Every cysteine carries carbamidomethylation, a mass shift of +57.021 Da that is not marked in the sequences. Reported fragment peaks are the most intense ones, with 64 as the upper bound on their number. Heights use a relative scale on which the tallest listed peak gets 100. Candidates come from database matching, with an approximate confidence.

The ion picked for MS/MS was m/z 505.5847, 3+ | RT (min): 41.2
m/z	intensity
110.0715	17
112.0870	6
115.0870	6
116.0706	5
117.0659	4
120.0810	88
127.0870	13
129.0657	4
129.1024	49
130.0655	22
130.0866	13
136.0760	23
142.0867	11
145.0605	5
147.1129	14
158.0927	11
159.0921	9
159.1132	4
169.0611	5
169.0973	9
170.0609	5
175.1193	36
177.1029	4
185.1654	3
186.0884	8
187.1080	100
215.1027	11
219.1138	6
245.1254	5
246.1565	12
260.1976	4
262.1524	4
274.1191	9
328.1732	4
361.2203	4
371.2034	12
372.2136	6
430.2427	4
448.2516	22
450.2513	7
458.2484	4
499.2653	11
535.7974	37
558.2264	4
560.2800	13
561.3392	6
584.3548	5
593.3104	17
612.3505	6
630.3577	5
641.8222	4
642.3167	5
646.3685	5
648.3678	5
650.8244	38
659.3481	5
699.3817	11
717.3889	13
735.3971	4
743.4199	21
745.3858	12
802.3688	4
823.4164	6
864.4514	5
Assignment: DVDDGNRPPVAGFR
Conf.: 0.99
Lower-ranked matches: nothing close
Modified residues: none
Chemical formula: C64H99N21O22
Order not shown by the fragments: D1-V2, G5-R7, P9-V10, A11-F13
What each peak is: 112.09 immonium R-NH3, 120.08 immonium F, 129.07 internal AG, 158.09 y1-NH3, 175.12 y1, 187.11 a2, 215.10 b2, 328.17 internal GNR, 372.21 y7^2, 450.25 y4, 535.80 y10^2, 593.31 y11^2, 641.82 y12-H2O^2, 642.32 y12-NH3^2, 646.37 y6, 650.82 y12^2, 743.42 y7

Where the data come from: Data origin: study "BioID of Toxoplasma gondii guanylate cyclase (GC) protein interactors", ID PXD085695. The sample was prepared from Toxoplasma gondii RH. The study looks for proteins that interact with the Toxoplasma gondii guanylate cyclase (GC) complex using BioID proximity labeling. Tachyzoites expressing endogenously tagged GC-BirA-3HA and parental untagged tachyzoites were labeled with biotin, and biotinylated proteins were captured on streptavidin beads and identified by LC-MS/MS, with two biological replicates per line. Sample details: strain: RH; material: tachyzoites (purified from human foreskin fibroblasts); treatment: biotin 160 µM; time: 18 h; medium: D10 medium on human foreskin fibroblasts; extract: streptavidin pull-down of biotinylated proteins, on-bead trypsin digest. Proteolytic enzyme: trypsin. Instrument = Q Exactive.